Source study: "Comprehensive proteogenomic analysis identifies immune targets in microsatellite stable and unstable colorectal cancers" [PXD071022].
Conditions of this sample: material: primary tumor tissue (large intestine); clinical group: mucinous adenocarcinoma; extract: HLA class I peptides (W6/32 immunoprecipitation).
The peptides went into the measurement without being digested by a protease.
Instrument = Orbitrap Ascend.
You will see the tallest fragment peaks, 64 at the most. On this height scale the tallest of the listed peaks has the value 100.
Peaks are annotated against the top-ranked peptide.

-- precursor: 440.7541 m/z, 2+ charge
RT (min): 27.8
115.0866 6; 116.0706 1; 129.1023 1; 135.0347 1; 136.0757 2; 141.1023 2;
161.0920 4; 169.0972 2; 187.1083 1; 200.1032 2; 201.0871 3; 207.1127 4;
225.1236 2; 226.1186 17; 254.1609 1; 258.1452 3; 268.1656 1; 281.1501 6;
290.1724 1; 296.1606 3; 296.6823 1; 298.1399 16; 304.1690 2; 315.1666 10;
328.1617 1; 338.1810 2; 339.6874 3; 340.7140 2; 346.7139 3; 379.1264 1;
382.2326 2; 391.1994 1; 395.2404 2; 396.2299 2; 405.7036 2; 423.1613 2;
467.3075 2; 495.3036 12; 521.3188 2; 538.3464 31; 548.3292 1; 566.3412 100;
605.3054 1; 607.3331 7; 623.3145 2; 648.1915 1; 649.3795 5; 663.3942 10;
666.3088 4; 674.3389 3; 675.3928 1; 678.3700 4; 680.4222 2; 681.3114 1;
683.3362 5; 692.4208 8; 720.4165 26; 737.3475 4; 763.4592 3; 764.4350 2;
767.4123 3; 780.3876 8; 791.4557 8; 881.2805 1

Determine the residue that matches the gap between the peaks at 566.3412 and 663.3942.
It works out to 97.0530, which fits proline (P) (residue mass 97.0528).

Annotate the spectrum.
315.1666 (y3 +PQA) | 254.1609 (b2 +RP) | 495.3036 (b5 +LGA) | 566.3412 (b6 +A) | 663.3942 (b7 +P) | 791.4557 (b8 +Q) | 396.2299 (b8++) | 200.1032 (y2-H2O) | 201.0871 (y2-NH3) | 298.1399 (y3-NH3) | 548.3292 (b6-H2O) | 467.3075 (a5) | 538.3464 (a6) | 763.4592 (a8) | 141.1023 (internal-AP-CO) | 169.0972 (internal-AP) | 226.1186 (internal-PQ) | 268.1656 (internal-PLG)

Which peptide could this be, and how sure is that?
RPLGAAPQA - almost certain

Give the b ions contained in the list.
b2, b5, b6, b7 and b8.